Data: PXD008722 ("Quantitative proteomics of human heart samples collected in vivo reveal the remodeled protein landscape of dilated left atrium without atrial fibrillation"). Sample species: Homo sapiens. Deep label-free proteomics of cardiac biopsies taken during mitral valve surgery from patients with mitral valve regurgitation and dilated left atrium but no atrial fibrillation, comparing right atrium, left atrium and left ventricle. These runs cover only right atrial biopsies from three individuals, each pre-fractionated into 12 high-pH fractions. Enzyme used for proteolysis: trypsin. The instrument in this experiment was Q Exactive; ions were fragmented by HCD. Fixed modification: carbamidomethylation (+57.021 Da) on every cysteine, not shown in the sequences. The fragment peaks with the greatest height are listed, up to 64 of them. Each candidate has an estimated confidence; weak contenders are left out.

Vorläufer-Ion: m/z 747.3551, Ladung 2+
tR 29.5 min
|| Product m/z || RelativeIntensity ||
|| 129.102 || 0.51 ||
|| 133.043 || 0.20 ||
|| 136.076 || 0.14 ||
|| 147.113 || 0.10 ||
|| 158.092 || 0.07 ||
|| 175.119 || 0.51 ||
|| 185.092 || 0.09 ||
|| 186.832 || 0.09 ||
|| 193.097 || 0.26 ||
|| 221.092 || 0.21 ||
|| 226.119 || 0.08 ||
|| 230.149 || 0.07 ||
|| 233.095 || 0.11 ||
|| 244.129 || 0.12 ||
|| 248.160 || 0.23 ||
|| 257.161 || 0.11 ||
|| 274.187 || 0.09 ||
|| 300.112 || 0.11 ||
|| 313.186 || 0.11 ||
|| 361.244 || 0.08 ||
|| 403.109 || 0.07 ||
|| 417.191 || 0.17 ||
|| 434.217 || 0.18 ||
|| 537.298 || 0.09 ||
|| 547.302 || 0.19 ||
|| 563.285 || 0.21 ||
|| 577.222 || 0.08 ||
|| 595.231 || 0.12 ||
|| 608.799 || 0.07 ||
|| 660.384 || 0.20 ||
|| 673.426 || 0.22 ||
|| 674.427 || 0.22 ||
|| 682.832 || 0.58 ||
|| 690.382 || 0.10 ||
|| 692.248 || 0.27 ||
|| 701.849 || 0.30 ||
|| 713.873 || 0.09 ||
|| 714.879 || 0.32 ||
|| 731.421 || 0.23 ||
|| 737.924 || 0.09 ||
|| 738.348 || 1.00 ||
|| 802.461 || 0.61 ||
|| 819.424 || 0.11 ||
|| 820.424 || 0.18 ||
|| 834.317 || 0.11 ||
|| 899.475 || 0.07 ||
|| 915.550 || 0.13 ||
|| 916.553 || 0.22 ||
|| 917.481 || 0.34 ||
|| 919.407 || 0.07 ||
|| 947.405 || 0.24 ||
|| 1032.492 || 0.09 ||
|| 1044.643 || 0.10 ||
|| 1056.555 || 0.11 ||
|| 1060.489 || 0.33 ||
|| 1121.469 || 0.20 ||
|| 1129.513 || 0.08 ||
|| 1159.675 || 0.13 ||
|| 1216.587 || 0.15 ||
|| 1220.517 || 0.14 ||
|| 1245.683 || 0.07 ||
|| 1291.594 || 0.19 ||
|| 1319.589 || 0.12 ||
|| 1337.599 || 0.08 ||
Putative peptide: EMCRDAALLCVR
Reliability: secure
Mods: only the fixed ones
Chemical formula: C59H104N20O19S3
Mass error: +0.5 ppm
Intensity explained: 57%
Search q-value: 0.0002
Taxon: Homo sapiens
Interpreted peaks: 175.119 [y1], 274.187 [y2], 434.217 [y3], 547.302 [y4], 660.384 [y5], 731.421 [y6], 802.461 [y7], 917.481 [y8], 537.298 [y9^2+], 682.832 [y11^2+], 577.222 [b4], 692.248 [b5], 834.317 [b7], 947.405 [b8], 1060.489 [b9], 1220.517 [b10], 1319.589 [b11], 158.092 [y1-17], 257.161 [y2-17], 417.191 [y3-17], 899.475 [y8-18], 1056.555 [y9-17], 1216.587 [y10-17], 608.799 [y10-17^2+], 403.109 [b3-18], 233.095 [a2], 919.407 [a8], 1032.492 [a9], 1291.594 [a11], 738.348 [p-18^2+], 133.043 [immonium C(cam)]